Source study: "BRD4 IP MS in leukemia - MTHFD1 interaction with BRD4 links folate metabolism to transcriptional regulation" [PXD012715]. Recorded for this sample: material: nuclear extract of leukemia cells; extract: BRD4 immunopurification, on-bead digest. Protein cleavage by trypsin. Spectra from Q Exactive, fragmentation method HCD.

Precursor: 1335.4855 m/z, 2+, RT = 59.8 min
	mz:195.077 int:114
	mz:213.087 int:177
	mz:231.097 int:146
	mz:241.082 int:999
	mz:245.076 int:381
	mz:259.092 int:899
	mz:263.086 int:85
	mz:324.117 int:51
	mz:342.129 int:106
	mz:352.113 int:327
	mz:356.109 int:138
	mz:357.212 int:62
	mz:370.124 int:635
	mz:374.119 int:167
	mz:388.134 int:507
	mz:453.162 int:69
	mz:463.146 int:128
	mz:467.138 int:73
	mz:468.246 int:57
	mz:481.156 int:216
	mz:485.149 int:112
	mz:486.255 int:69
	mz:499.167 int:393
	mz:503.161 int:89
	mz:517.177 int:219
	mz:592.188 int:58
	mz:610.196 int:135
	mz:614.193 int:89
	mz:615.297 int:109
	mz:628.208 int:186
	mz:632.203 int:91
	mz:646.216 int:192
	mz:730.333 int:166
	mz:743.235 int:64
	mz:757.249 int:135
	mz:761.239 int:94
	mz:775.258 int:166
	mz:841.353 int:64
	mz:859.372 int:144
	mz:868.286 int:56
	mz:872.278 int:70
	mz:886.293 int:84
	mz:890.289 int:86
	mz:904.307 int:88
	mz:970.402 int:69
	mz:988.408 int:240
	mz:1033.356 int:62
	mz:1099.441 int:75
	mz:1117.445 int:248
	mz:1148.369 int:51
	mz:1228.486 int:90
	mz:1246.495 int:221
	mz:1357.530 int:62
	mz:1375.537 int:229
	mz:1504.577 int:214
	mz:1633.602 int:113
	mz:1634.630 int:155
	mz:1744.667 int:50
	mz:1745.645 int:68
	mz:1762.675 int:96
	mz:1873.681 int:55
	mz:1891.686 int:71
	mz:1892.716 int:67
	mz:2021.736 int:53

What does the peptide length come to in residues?
The peptide is 21 residues long.

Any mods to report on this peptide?
No modification to report.

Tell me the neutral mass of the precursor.
The expression (m/z − 1.00728) × 2 evaluates to 2668.956 Da.

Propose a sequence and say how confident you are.
KVEEEDEEEEEEEEEEEEEED - 0.99

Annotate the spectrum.
370.12 = internal-EEE-H2O | 388.13 = internal-EEE | 245.08 = y2-H2O | 1117.45 = b9 | 988.41 = b8 | 1375.54 = b11 | 1246.50 = b10 | 517.18 = internal-EEEE | 1504.58 = b12 | 374.12 = y3-H2O | 730.33 = b6 | 859.37 = b7 | 1633.60 = b13 | 615.30 = b5 | 1762.68 = b14 | 761.24 = y6-H2O | 632.20 = y5-H2O | 1228.49 = b10-H2O | 503.16 = y4-H2O | 890.29 = y7-H2O | 263.09 = y2 | 1099.44 = b9-H2O | 1891.69 = b15 | 486.26 = b4 | 970.40 = b8-H2O | 1745.65 = b14-NH3 | 841.35 = b7-H2O | 1357.53 = b11-H2O | 357.21 = b3 | 468.25 = b4-H2O | 1873.68 = b15-H2O | 1148.37 = y9-H2O | 1744.67 = b14-H2O

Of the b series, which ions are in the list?
b3, b4, b5, b6, b7, b8, b9, b10, b11, b12, b13, b14 and b15.

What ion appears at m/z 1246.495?
Peak at m/z 1246.495, assigned b10: the first 10 residues (KVEEEDEEEE), charge 1+.

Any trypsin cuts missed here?
The count is 1, after K1.

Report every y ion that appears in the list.
y2.